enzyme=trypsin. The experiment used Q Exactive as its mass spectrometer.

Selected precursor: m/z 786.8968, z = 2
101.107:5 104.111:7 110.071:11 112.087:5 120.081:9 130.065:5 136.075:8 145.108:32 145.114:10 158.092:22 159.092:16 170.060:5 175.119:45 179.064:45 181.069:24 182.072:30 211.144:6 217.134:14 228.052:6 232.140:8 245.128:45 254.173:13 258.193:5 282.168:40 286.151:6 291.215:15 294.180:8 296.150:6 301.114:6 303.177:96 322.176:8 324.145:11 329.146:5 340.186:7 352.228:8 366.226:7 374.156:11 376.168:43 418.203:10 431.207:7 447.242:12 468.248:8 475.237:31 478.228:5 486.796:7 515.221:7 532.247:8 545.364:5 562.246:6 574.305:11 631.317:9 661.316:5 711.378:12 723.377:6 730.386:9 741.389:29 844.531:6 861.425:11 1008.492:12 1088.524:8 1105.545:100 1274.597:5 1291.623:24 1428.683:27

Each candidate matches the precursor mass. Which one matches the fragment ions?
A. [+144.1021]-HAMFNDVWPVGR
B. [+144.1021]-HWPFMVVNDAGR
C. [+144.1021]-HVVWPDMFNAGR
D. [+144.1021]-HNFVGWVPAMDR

B - [+144.1021]-HWPFMVVNDAGR.

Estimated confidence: 99%
Annotated peaks:
- 110.071: imm H
- 112.087: imm R-NH3
- 120.081: imm F
- 145.108: whole tag
- 158.092: y1-NH3
- 159.092: imm W
- 175.119: y1
- 217.134: PF-CO internal
- 232.140: y2
- 245.128: PF internal
- 254.173: a1
- 282.168: b1
- 286.151: y3-NH3
- 301.114: NDA internal
- 303.177: y3
- 329.146: VND internal
- 376.168: PFM internal
- 418.203: y4
- 431.207: WPF internal
- 468.248: b2
- 475.237: PFMV internal
- 515.221: y5-NH3
- 532.247: y5
- 562.246: WPFM internal
- 574.305: PFMVV internal
- 631.317: y6
- 730.386: y7
- 861.425: y8
- 1008.492: y9
- 1088.524: y10-NH3
- 1105.545: y10
- 1274.597: y11-NH3
- 1291.623: y11